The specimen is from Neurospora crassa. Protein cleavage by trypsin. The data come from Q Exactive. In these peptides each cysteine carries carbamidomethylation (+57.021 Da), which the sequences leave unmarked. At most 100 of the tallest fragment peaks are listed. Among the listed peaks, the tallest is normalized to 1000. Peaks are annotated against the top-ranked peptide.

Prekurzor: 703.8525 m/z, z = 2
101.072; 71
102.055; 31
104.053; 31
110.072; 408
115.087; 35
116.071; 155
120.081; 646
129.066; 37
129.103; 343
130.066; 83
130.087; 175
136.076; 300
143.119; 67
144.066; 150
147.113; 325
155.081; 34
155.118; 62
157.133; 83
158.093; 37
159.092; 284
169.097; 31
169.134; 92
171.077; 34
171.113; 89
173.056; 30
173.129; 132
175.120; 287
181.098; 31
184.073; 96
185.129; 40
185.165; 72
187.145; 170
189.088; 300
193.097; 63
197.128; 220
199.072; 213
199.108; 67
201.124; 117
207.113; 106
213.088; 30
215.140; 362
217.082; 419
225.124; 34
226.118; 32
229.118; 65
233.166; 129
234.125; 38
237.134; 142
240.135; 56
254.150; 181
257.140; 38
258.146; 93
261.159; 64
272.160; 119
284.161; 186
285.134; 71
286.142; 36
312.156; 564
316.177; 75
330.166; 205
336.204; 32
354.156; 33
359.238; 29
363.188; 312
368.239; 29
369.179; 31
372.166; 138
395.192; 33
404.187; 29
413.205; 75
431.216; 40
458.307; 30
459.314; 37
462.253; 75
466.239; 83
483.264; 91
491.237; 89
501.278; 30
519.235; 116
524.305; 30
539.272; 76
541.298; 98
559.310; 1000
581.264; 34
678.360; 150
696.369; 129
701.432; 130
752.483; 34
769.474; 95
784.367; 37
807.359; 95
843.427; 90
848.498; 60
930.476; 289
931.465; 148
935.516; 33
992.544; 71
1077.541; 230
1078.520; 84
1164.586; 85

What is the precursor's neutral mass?
Result 1405.690 Da; calc: (m/z − 1.00728) × 2.

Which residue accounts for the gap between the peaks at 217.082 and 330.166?
The step is 113.084; leucine or isoleucine (L/I) has residue mass 113.084 and matches it.

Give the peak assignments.
102.055 immonium E, 110.072 immonium H, 120.081 immonium F, 129.103 y1-H2O+, 130.087 y1-NH3+, 147.113 y1+, 169.134 PV-CO internal, 187.145 TL-CO internal, 189.088 a2+, 197.128 PV internal, 199.072 b2-H2O+, 215.140 TL internal, 217.082 b2+, 233.166 LF-CO internal, 257.140 FH-CO internal, 258.146 y2-H2O+, 261.159 LF internal, 284.161 PVS internal, 285.134 FH internal, 312.156 b3-H2O+, 330.166 b3+, 354.156 SFH-H2O internal, 363.188 y3+, 372.166 SFH internal, 413.205 PVSE internal, 462.253 y4+, 519.235 FSFH internal, 539.272 y9++, 541.298 y5-H2O+, 559.310 y5+, 678.360 y6-H2O+, 696.369 y6+, 930.476 y8+, 1077.541 y9+

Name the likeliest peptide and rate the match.
DTLFSFHPVSEK
Probability: 99%

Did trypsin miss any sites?
None present.